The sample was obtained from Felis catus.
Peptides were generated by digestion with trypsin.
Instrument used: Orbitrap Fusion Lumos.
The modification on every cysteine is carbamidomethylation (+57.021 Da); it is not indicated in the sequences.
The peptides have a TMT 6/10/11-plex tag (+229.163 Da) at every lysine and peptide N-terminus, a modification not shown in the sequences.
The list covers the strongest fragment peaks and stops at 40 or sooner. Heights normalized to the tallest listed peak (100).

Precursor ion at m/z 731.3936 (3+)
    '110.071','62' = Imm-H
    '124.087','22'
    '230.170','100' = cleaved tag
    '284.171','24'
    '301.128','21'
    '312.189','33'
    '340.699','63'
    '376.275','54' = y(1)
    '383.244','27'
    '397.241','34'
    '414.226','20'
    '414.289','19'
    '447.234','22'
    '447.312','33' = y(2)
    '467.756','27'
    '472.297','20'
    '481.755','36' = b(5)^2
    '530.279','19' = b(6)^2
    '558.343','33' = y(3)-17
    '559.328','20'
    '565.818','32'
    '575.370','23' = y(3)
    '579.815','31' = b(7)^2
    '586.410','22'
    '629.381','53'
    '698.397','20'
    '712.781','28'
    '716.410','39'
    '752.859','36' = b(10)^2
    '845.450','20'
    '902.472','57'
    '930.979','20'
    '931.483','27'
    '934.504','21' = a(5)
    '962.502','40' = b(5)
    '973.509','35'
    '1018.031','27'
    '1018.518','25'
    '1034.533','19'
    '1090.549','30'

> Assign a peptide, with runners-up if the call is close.
RYEFHPVCADLQAK (99%)

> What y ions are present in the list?
y1, y2 and y3.